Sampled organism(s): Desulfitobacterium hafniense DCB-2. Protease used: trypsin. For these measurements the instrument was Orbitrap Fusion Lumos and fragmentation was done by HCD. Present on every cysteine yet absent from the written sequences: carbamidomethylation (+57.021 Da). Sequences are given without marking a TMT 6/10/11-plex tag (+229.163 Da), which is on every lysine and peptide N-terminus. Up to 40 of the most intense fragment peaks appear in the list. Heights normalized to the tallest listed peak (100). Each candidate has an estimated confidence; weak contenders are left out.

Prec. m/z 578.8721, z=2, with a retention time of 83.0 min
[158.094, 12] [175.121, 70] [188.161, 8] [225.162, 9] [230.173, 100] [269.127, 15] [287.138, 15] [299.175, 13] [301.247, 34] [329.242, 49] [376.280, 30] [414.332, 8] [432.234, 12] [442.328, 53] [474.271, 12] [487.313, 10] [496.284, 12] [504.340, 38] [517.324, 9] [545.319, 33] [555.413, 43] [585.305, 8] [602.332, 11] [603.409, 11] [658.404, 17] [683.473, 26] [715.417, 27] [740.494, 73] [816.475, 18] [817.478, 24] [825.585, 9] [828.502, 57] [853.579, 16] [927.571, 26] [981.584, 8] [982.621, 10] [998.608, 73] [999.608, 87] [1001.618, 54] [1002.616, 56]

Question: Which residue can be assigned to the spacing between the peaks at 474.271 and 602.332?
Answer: Spacing 128.061 -> glutamine (Q), residue mass 128.059.

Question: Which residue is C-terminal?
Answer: R (arginine).

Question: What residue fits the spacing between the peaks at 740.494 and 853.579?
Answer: They sit 113.085 apart, and that matches leucine or isoleucine (L/I) (residue mass 113.084).

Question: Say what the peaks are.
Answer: y1 = 175.121, y4 = 474.271, y5 = 602.332, y6 = 715.417, y7 = 828.502, b1 = 329.242, b2 = 442.328, b3 = 555.413, b4 = 683.473, b5 = 740.494, b6 = 853.579, b7 = 982.621, y1-NH3 = 158.094, y2-NH3 = 287.138, y5-NH3 = 585.305, a1 = 301.247, a2 = 414.332, a6 = 825.585, LQG internal = 299.175, tag ion = 230.173

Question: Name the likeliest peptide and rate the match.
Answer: VILQGIER, probability 0.99
Further peaks fit a co-eluting peptide: DSLITGVNTVQK/3 at m/z 578.35, with y1 = 376.280, b2 = 432.234, y2 = 504.340, b3 = 545.319, y3 = 603.409, b4 = 658.404, b6 = 816.475